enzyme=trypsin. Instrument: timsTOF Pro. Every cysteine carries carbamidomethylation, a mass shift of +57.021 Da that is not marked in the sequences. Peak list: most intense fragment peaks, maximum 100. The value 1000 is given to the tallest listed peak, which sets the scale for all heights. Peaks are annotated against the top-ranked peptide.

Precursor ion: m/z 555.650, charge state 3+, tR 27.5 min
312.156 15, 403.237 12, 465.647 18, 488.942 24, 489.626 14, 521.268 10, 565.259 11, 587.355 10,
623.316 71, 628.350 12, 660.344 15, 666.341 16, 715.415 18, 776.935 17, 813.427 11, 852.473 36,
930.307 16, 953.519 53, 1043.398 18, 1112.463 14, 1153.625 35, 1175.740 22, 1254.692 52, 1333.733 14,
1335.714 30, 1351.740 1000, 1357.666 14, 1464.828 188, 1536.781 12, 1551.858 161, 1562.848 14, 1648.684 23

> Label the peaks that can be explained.
y12 at 1351.740, y13 at 1464.828, y14 at 1551.858, y8 at 953.519, y11 at 1254.692, y7 at 852.473, y6 at 715.415, y12-H2O at 1333.733, y3 at 403.237, y5 at 587.355

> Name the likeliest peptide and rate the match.
LSLPTSITHQAIVER (confidence 0.99)

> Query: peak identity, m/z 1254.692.
The m/z 1254.692 peak is y11, meaning the last 11 residues (TSITHQAIVER), charge 1+.

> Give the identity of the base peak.
Ion: y12. m/z: 1351.740. Corresponds to the last 12 residues (PTSITHQAIVER), charge 1+.

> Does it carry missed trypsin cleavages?
None present.

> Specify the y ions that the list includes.
y3, y5, y6, y7, y8, y11, y12, y13 and y14.